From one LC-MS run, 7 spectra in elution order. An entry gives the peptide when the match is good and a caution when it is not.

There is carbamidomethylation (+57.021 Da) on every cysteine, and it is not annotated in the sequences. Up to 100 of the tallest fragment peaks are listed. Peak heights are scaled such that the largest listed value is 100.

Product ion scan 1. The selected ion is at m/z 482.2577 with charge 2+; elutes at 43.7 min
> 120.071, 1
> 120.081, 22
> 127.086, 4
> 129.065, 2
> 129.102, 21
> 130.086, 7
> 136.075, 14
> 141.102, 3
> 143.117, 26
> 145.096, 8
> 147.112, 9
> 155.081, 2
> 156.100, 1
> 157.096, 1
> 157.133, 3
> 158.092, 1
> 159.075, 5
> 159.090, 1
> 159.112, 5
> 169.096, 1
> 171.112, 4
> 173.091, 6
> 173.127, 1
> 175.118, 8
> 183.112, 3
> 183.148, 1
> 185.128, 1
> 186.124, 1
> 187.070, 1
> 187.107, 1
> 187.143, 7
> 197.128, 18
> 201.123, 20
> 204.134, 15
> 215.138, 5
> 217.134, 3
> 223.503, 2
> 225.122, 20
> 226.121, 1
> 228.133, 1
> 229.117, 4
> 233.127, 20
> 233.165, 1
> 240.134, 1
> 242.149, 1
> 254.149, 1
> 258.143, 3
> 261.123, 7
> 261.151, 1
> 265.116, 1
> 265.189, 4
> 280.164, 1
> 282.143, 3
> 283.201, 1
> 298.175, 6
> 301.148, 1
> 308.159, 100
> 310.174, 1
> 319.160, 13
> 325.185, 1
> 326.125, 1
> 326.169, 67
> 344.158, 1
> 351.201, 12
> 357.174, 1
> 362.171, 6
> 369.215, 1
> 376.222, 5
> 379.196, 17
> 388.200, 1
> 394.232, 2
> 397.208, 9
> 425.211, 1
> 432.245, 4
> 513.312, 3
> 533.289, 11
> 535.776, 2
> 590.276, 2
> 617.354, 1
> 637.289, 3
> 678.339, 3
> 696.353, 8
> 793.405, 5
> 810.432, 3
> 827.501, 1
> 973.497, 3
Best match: [Acetyl]-AAIAYGLDK
Assignment confidence: 25%
Competing matches: [Acetyl]-AALAYGLDK (prob. 25%); RLCTLDGK picked at isotope +1 (prob. 15%); PSLADYLGK (prob. 10%)
Ion assignments (top candidate):
129.102  y1-18
130.086  y1-17
136.075  Imm-Y
147.112  y1
157.096  a2
280.164  b3-18
298.175  b3
351.201  b4-18
369.215  b4
432.245  y4

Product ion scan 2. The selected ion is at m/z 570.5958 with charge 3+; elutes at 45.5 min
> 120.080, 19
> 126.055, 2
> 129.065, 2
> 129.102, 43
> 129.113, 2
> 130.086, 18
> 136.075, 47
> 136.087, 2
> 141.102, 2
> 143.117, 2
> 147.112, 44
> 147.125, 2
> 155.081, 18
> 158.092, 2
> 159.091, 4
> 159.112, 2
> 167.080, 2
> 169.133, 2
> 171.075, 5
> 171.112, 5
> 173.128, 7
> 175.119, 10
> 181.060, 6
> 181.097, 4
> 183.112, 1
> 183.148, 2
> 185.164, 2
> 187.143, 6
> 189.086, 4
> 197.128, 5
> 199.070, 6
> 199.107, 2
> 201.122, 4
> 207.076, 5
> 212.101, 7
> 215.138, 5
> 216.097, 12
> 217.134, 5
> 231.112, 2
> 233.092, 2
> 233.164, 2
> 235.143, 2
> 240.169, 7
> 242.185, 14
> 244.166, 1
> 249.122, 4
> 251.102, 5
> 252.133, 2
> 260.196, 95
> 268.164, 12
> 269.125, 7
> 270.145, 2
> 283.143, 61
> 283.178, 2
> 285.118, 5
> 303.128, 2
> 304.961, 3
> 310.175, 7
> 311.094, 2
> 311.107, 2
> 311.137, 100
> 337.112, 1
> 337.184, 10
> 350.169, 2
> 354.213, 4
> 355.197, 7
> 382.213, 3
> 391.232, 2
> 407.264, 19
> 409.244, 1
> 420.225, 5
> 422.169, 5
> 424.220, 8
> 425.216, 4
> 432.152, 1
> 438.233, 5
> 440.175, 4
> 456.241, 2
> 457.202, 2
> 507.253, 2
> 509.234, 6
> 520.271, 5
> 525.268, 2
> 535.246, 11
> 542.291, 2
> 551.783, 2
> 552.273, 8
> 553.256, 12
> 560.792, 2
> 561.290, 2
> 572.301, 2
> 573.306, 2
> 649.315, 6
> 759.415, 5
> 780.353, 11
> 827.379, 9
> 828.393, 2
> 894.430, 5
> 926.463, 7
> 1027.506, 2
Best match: SQPTAMNSIMETGNTK
Assignment confidence: 90%
Organism: Mus musculus
Ion assignments:
129.102  y1-18
130.086  y1-17
147.112  y1
199.070  b2-17
216.097  b2
520.271  y5
649.315  y6
780.353  y7

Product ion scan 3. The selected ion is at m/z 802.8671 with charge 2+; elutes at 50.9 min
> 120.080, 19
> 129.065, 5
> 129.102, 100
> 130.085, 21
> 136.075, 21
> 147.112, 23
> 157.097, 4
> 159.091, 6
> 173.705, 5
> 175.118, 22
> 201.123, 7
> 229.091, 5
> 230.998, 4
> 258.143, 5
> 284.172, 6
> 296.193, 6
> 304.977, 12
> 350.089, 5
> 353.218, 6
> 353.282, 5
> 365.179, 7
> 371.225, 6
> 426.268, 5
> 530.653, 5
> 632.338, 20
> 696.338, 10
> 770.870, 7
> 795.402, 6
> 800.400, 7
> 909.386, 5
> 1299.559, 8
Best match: KLEMEDYPSFM[Oxidation]AK
Assignment confidence: 90%
Organism: Mus musculus
Ion assignments:
120.080  Imm-F
129.102  y1-18
130.085  y1-17
136.075  Imm-Y
147.112  y1
201.123  y2-17
353.218  b3-18
365.179  y3
371.225  b3
632.338  y6-64
696.338  y6
909.386  b7

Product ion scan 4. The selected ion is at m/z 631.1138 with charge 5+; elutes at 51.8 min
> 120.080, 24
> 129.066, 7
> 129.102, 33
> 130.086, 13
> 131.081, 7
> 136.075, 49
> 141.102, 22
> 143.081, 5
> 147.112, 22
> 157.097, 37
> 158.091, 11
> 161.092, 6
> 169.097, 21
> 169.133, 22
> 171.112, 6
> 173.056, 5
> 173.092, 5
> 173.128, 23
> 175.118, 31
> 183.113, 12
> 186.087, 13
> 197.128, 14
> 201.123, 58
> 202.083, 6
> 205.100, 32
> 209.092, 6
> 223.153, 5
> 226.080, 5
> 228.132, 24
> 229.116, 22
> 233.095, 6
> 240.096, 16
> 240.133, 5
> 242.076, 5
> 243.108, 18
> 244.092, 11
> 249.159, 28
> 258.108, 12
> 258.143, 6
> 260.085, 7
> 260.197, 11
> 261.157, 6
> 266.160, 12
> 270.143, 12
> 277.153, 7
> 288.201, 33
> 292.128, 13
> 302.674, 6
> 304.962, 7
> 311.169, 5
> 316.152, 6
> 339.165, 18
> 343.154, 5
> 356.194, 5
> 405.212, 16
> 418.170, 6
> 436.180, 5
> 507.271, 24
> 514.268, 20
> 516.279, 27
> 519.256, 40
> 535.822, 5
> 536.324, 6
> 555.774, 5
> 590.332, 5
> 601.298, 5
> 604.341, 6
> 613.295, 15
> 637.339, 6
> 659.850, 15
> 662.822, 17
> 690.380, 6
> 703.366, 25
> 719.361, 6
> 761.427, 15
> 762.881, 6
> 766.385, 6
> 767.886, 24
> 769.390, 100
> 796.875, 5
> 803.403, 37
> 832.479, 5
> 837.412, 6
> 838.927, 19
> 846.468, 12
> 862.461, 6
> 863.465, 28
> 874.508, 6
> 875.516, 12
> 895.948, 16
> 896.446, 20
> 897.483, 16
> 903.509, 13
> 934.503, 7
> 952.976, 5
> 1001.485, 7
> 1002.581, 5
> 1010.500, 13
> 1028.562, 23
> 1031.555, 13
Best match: IYQNIQDGSLDLDAAESGVQHKPSAPQGGR
Assignment confidence: 75%
Competing matches: IYQNIQDGSLDLNAAESGVQHKPSAPQGGR picked at isotope +1 (prob. 15%)
Another sequence also explains some of the peaks.
Ion assignments (top candidate):
136.075  Imm-Y
158.091  y1-17
175.118  y1
240.133  internal GSL-18
242.076  internal DGS-18
243.108  internal QGG
249.159  a2
258.108  internal DAA
258.143  internal GSL
260.085  internal DGS
277.153  b2
316.152  internal SLD
356.194  internal QNI
405.212  b3
514.268  y5
519.256  b4
659.850  y13(2+)
703.366  y14(2+)
767.886  y15(2+)
769.390  y8
803.403  y16(2+)
838.927  y17(2+)
896.446  y18(2+)
897.483  y9
952.976  y19(2+)
1010.500  y20(2+)

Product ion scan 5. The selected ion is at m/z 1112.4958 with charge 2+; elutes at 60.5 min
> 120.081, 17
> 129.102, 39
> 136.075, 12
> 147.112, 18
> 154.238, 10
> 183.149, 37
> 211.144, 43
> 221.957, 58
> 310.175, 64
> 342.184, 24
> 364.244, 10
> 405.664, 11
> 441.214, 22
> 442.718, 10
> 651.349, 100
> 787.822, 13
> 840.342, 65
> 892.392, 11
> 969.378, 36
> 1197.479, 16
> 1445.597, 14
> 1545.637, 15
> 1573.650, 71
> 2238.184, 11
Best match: RGHNEMDEPMFTQPLMYK
Assignment confidence: 90%
Organism: Mus musculus
Ion assignments:
120.081  Imm-F
129.102  y1-18
136.075  Imm-Y
147.112  y1
183.149  internal PL-28
211.144  internal PL
310.175  y2
342.184  internal PLM
441.214  y3
651.349  y5
840.342  b7
892.392  b15(2+)
969.378  b8
1197.479  b10
1445.597  b12
1573.650  b13

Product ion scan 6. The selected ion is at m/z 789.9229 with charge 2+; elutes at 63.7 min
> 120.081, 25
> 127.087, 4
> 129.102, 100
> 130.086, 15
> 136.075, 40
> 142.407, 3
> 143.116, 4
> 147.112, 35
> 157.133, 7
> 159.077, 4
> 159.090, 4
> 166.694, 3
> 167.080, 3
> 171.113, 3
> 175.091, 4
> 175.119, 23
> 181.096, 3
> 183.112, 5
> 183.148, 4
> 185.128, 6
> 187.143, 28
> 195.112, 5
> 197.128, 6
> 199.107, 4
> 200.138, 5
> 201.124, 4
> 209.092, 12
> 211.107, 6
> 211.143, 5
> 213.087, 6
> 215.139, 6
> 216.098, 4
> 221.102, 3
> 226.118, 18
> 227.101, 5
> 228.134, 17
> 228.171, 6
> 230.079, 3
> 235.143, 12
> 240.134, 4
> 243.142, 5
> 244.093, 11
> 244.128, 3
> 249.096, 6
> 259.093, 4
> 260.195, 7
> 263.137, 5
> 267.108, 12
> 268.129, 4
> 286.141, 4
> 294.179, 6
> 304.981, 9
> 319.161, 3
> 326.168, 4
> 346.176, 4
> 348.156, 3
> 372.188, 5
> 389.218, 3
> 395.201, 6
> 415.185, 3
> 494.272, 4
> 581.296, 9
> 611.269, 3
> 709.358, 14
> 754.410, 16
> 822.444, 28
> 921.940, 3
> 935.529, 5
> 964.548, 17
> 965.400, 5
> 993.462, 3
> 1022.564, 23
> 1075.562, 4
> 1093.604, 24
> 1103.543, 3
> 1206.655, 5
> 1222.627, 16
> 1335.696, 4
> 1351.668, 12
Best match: VKEEEPLPSYLFK
Assignment confidence: 99%
Organism: Mus musculus
Ion assignments:
120.081  Imm-F
129.102  y1-18
130.086  y1-17
136.075  Imm-Y
147.112  y1
211.143  b2-17
228.171  b2
294.179  y2
348.156  internal PSY
754.410  y6
964.548  y8
1075.562  y9-18
1093.604  y9
1222.627  y10
1351.668  y11
Probable second peptide in the scan: LNEEASIIQSVGYR/2 at m/z 789.91, with y1 175.119, b2 228.134, y3 395.201, y4 494.272, y6 709.358, y7 822.444, y8 935.529, y9 1022.564

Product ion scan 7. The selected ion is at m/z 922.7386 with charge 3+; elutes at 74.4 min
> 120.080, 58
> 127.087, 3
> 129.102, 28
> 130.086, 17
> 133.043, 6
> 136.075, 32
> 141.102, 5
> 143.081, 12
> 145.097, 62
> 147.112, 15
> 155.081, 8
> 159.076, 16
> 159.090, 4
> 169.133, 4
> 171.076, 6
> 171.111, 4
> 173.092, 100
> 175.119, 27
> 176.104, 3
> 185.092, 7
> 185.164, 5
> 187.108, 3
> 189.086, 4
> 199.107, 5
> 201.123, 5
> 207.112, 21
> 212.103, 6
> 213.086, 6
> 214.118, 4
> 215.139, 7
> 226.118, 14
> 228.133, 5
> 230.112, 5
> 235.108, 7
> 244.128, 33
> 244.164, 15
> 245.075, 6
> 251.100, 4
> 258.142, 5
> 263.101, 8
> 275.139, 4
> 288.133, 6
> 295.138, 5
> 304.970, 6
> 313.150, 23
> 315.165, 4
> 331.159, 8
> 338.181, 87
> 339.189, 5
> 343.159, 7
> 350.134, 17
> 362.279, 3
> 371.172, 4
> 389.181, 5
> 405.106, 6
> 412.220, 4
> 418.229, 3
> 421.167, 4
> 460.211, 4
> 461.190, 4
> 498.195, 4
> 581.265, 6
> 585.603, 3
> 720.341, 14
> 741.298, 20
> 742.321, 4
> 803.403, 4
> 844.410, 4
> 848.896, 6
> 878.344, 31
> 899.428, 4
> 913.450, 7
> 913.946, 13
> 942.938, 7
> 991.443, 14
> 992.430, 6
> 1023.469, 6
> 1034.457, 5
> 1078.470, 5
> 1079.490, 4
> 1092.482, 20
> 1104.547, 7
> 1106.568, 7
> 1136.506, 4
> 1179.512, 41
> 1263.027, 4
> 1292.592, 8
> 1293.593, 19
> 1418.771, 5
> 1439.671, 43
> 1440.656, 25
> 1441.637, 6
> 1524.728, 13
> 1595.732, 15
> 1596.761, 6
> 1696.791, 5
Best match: TAASFDECSTTGVFLSTLHCQDYR
Assignment confidence: 99%
Organism: Mus musculus
Ion assignments:
120.080  Imm-F
133.043  Imm-C(cam)
136.075  Imm-Y
143.081  internal AA
145.097  a2
155.081  b2-18
159.076  internal AS
171.076  internal ST-18
173.092  b2
175.119  y1
189.086  internal ST
201.123  internal LS
207.112  internal SF-28
212.103  internal AAS-18
215.139  internal TL
226.118  b3-18
230.112  internal AAS
235.108  internal SF
244.128  b3
245.075  internal DE
258.142  internal TGV
263.101  internal FD
313.150  b4-18
331.159  b4
338.181  y2
350.134  internal SFD
405.106  internal DEC
421.167  internal ASFD
460.211  b5-18
581.265  y4
720.341  y11(2+)
741.298  y5
848.896  y14(2+)
878.344  y6
899.428  y15(2+)
942.938  y16(2+)
991.443  y7
1078.470  y18-18(2+)
1092.482  y8
1136.506  y19-17(2+)
1179.512  y9
1292.592  y10
1439.671  y11
1595.732  y13
1696.791  y14

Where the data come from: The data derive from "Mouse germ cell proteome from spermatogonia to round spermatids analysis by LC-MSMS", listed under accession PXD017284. The sample was prepared from Mus musculus. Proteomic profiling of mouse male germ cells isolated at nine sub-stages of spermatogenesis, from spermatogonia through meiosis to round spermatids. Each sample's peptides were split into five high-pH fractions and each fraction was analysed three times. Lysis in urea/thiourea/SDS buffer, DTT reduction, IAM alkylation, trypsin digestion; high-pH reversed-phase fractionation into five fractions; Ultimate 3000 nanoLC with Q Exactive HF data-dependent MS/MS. Recorded for this sample: material: male germ cells; fraction: fraction 2. Protease: trypsin. Spectra were acquired by HCD fragmentation; the instrument was Q Exactive HF.